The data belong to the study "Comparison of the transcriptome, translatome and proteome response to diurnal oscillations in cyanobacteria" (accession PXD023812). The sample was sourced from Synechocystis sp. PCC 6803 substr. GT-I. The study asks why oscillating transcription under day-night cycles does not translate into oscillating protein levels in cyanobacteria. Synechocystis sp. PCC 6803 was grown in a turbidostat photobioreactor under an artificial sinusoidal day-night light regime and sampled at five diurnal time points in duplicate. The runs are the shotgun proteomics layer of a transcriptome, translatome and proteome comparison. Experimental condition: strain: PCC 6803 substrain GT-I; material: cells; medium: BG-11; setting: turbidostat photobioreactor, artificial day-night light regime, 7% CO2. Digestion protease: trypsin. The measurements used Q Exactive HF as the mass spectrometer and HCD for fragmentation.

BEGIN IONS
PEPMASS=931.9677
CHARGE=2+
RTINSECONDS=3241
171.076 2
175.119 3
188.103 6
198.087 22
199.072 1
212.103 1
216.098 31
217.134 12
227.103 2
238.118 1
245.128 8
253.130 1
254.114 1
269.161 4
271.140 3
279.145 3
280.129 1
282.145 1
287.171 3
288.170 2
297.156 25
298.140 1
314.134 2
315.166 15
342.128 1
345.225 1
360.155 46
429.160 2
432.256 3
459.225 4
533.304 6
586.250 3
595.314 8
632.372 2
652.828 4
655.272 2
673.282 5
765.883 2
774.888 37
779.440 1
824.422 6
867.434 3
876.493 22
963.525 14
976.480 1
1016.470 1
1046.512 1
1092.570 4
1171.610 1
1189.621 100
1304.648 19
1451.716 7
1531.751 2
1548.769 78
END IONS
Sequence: NTVPFDPESPFVTSGLR, 99%
Modified residues: none
Monoisotopic mass: 1861.9210 Da
Error: -0.1 ppm
Intensity explained: 95%
Bonds covered: 14 of 16
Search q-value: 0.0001
Source protein: Serine hydroxymethyltransferase (glyA, P77962)
Order taken from the database: N1-T2, G15-L16
Ions assigned: 175.119 y1, 188.103 a2, 198.087 b2-H2O, 199.072 b2-NH3, 216.098 b2, 217.134 internal-PF-CO, 227.103 internal-PE, 245.128 internal-PF, 287.171 a3, 297.156 b3-H2O, 298.140 b3-NH3, 314.134 internal-PES, 315.166 b3, 342.128 internal-DPE, 345.225 y3, 360.155 internal-PFD, 429.160 internal-DPES, 432.256 y4, 459.225 internal-VPFD, 533.304 y5, 586.250 internal-PFDPE, 595.314 y11++, 632.372 y6, 652.828 y12++, 673.282 internal-PFDPES, 765.883 y14-H2O++, 774.888 y14++, 779.440 y7, 824.422 y15++, 876.493 y8, 963.525 y9, 1092.570 y10, 1171.610 y11-H2O, 1189.621 y11, 1304.648 y12, 1451.716 y13, 1531.751 y14-NH3, 1548.769 y14